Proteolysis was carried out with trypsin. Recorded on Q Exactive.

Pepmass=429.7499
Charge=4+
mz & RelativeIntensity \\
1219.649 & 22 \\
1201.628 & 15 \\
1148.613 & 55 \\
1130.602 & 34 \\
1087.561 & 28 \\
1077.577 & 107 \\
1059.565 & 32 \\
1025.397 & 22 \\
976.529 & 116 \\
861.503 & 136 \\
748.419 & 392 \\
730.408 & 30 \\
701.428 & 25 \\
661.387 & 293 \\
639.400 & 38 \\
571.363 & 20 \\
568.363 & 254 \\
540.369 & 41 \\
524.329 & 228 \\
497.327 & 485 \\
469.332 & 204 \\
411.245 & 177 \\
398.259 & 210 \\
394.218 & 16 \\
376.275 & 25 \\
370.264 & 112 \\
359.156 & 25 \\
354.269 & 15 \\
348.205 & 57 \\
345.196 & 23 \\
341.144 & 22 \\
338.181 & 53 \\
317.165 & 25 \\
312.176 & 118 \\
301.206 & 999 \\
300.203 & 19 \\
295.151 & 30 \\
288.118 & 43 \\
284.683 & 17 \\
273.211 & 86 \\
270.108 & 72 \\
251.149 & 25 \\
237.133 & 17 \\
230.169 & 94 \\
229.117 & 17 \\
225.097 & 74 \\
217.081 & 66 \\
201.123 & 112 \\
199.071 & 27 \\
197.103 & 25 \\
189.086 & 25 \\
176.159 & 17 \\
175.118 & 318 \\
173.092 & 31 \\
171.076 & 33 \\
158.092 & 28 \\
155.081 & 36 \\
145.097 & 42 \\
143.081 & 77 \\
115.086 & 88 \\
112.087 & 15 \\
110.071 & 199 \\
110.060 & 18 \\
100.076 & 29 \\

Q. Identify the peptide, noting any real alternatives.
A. [TMT6plex]-APVAATDISHLVHR
ID confidence: 99%
Also possible: -

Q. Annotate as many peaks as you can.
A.
mz,ion
175.12,y1
312.18,y2
411.25,y3
524.33,y4
661.39,y5
748.42,y6
861.50,y7
976.53,y8
1077.58,y9
1148.61,y10
1219.65,y11
301.21,b1
398.26,b2
497.33,b3
568.36,b4
639.40,b5
158.09,y1-NH3
295.15,y2-NH3
394.22,y3-NH3
730.41,y6-H2O
1059.57,y9-H2O
1130.60,y10-H2O
1201.63,y11-H2O
273.21,a1
370.26,a2
469.33,a3
540.37,a4
115.09,internal-AA-CO
143.08,internal-AA
145.10,internal-AT-CO
155.08,internal-AT-H2O
173.09,internal-AT
189.09,internal-TD-CO
197.10,internal-SH-CO
199.07,internal-TD-H2O
201.12,internal-IS
217.08,internal-TD
225.10,internal-SH
229.12,internal-DI
237.13,internal-VH
251.15,internal-HL
270.11,internal-ATD-H2O
288.12,internal-ATD
338.18,internal-ISH
359.16,internal-AATD
110.07,immonium H
112.09,immonium R-NH3
230.17,whole tag